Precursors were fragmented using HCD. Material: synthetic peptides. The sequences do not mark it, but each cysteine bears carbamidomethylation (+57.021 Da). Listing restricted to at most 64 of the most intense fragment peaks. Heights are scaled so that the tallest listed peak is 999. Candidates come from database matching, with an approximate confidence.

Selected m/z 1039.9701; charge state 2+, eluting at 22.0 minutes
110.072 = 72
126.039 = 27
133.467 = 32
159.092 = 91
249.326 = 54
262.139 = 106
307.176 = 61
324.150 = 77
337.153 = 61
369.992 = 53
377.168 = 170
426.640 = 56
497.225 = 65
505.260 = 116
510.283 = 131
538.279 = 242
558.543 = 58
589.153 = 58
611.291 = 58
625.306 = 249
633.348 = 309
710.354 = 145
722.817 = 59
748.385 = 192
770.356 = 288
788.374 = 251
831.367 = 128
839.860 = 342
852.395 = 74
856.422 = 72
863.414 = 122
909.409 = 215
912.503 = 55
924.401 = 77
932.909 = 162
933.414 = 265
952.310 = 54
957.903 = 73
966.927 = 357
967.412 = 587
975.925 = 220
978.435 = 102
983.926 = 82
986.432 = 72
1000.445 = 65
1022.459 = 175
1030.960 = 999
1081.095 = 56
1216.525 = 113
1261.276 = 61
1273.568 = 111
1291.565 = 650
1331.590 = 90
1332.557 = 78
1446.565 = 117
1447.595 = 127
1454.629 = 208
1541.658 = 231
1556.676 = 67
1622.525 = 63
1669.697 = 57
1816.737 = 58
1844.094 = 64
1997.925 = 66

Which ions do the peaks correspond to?
y2 +DK: 262.139
y3 +D: 377.168
y4 +K: 505.260
y5 +K: 633.348
y6 +D: 748.385
y7 +D: 863.414
y8 +D: 978.435
y11 +PSE: 1291.565
y12 +Y: 1454.629
y13 +S: 1541.658
y14++ +H: 839.860
y15++ +W: 932.909
b4: 538.279
b5 +S: 625.306
b6 +Y: 788.374
b10: 1216.525
b12 +DD: 1446.565
b15++ +KKD: 909.409
b16++ +D: 966.927
y11-H2O: 1273.568
y15-NH3++: 924.401
b6-H2O: 770.356
b13-H2O: 1556.676
b16-H2O++: 957.903
a4: 510.283
precursor-H2O++: 1030.960
immonium H: 110.072
immonium W: 159.092
y15++ isotope: 933.414

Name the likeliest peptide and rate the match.
LTWHSYPSEDDDKKDDK
Probability: 99%

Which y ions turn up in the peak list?
y2, y3, y4, y5, y6, y7, y8, y11, y12, y13, y14 and y15.

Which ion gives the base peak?
It is precursor-H2O++ at m/z 1030.960: the whole peptide after loss of water.

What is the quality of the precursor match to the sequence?
Error in ppm: +1.3 (calculated m/z 1039.9687).

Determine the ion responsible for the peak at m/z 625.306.
Peak m/z 625.306 -> b5: the first 5 residues (LTWHS), charge 1+.